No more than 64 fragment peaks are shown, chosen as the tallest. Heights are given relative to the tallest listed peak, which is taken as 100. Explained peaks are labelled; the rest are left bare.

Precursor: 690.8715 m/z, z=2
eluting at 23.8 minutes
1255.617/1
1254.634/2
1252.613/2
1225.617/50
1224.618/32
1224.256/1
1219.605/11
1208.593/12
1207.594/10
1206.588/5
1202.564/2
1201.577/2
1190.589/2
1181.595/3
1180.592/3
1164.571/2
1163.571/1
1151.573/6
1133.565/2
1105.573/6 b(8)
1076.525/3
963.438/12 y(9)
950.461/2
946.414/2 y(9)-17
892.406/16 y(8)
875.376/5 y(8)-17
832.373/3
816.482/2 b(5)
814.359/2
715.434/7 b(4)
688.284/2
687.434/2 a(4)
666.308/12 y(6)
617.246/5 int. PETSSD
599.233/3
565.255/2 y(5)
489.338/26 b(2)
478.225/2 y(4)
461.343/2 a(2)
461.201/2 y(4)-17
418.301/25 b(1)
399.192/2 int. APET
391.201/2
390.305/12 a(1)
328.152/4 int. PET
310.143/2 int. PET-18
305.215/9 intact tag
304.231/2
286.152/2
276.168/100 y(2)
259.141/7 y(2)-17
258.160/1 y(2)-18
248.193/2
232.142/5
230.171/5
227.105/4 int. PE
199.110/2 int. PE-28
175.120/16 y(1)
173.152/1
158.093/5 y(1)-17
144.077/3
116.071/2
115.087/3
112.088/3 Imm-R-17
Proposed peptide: [TMTpro]-LAPETSSDTR - confident
Mods: a TMTpro tag on the N-terminus; Molecular formula: C51[13C]7H98N14[15N]2O22; Calculated monoisotopic mass: 1379.7217 Da; Mass error: +4.9 ppm; Intensity explained: 61%; Cleavages seen: 7 of 9; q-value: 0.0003; Protein match: APC membrane recruitment protein 2 (Amer2, Q8CCJ4); Precursor neutral mass: 1379.728 Da

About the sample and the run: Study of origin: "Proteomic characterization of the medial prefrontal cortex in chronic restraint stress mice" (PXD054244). Sample from Mus musculus. The sample: material: medial prefrontal cortex. Enzyme: trypsin. Instrument of acquisition: Orbitrap Fusion Lumos.